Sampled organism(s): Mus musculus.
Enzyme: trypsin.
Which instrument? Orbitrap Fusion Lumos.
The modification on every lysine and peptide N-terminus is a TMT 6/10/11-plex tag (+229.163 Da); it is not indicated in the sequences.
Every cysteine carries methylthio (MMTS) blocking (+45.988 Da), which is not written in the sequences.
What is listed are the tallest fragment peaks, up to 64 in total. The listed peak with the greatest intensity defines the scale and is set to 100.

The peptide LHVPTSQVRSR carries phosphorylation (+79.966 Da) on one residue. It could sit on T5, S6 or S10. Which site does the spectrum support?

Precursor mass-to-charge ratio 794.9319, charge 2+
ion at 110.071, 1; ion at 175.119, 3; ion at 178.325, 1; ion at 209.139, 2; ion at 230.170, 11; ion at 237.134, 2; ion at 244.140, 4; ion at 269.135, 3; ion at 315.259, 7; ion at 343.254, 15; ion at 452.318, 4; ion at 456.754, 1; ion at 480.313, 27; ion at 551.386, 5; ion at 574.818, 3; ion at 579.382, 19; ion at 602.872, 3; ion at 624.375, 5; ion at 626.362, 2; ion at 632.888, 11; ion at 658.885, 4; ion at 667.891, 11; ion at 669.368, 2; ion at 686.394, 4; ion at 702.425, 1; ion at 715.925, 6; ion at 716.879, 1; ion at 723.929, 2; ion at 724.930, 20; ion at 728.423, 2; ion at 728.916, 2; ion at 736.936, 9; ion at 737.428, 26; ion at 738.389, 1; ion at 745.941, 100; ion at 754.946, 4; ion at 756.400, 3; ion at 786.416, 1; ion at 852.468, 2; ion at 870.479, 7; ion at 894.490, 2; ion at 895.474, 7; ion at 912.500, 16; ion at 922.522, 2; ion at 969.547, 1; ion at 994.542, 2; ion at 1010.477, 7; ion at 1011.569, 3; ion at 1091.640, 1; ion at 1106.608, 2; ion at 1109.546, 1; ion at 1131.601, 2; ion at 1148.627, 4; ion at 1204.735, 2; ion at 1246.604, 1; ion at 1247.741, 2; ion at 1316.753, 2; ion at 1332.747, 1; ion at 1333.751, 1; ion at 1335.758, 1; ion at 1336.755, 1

The site that agrees with b9++ at 624.375, b8+ at 1091.640 and b9+ at 1247.741 is S10 and not S6. The ions b9++ at 624.375, b8+ at 1091.640 and b9+ at 1247.741 fit S10 and not T5. The location is S10: LHVPTSQVRS(ph)R.

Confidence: confident, 99%
Labelled peaks: immonium H = 110.071; y1+ = 175.119; internal HV-CO = 209.139; whole tag = 230.170; internal HV = 237.134; y2-H3PO4+ = 244.140; a1+ = 315.259; b1+ = 343.254; a2+ = 452.318; y8-H3PO4++ = 456.754; b2+ = 480.313; a3+ = 551.386; y10-H3PO4++ = 574.818; b3+ = 579.382; b9++ = 624.375; b10-H3PO4++ = 658.885; internal PTSQVR = 669.368; prec-H3PO4++ = 745.941; prec-NH3++ = 786.416; y8-H3PO4+ = 912.500; y8+ = 1010.477; y9-H3PO4+ = 1011.569; b8+ = 1091.640; y9+ = 1109.546; y10-H3PO4+ = 1148.627; y10+ = 1246.604; b9+ = 1247.741; b10-H3PO4+ = 1316.753